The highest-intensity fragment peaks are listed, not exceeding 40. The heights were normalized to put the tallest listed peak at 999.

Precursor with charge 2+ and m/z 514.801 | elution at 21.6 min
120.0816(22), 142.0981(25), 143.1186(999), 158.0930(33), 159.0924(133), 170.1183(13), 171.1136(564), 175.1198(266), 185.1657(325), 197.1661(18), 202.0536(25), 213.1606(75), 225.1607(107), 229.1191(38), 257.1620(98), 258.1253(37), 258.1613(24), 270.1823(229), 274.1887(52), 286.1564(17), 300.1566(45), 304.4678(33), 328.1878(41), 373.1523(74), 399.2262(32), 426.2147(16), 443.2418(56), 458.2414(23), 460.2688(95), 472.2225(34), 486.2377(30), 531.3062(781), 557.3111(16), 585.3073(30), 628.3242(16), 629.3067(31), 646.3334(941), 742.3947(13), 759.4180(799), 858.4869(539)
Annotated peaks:
143.1186 → a2
158.0930 → y1-NH3
159.0924 → imm W
171.1136 → b2
175.1198 → y1
185.1657 → IV-CO internal
213.1606 → IV internal
229.1191 → ID internal
257.1620 → y2-NH3
258.1253 → AW internal
258.1613 → WV-CO internal
270.1823 → b3
274.1887 → y2
286.1564 → WV internal
300.1566 → IDA internal
328.1878 → VID internal
373.1523 → DAW internal
399.2262 → VIDA internal
443.2418 → y3-NH3
460.2688 → y3
472.2225 → DAWV internal
486.2377 → IDAW internal
531.3062 → y4
628.3242 → y5-H2O
629.3067 → y5-NH3
646.3334 → y5
742.3947 → y6-NH3
759.4180 → y6
858.4869 → y7
Likeliest peptide: GIVIDAWVR
How sure: 0.99
Calculated mass: 1027.5815 Da; Share of listed intensity explained: 95%; Cleavages seen: 7 of 8; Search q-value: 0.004; Source protein: Gas vesicle structural protein GvpA (gvpA, A0ACC7S0I8); Measured neutral mass: 1027.587 Da

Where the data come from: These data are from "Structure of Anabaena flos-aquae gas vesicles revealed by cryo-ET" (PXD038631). The sample was obtained from Dolichospermum flos-aquae 04-10. Sample conditions: material: purified gas vesicles; treatment: cross-linker DSSO. The digest was prepared with trypsin. Acquired on Q Exactive HF with HCD.